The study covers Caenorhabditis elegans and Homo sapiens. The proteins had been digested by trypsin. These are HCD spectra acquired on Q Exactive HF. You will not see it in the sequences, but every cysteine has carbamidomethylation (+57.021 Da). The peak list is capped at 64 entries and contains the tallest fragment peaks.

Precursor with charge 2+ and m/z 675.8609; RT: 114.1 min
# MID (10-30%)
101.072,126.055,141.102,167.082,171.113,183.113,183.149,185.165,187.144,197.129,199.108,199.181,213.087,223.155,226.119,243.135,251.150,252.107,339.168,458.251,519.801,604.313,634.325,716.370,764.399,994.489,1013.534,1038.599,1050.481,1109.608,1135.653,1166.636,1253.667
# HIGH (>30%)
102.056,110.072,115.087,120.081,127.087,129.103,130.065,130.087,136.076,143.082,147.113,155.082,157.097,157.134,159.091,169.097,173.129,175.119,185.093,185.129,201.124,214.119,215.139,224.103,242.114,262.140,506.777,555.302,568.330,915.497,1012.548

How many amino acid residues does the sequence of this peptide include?
13 residues long.

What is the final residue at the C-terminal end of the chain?
K, that is, lysine.

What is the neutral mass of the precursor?
Taking the proton mass 1.00728 off the m/z and then multiplying by 2 gives 1349.707 Da.

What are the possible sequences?
1. PSGPPPALSWVDK, probability 0.99

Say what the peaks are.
{"129.103": "y1-H2O+", "130.087": "y1-NH3+", "147.113": "y1+", "157.097": "a2+", "159.091": "immonium W", "167.082": "b2-H2O+", "185.093": "b2+", "214.119": "a3+", "224.103": "b3-H2O+", "242.114": "b3+", "262.140": "y2+", "339.168": "b4+", "458.251": "y8++", "506.777": "y9++", "555.302": "y10++", "604.313": "b7+", "634.325": "y5+", "915.497": "y8+", "1012.548": "y9+", "1109.608": "y10+", "1166.636": "y11+", "1253.667": "y12+"}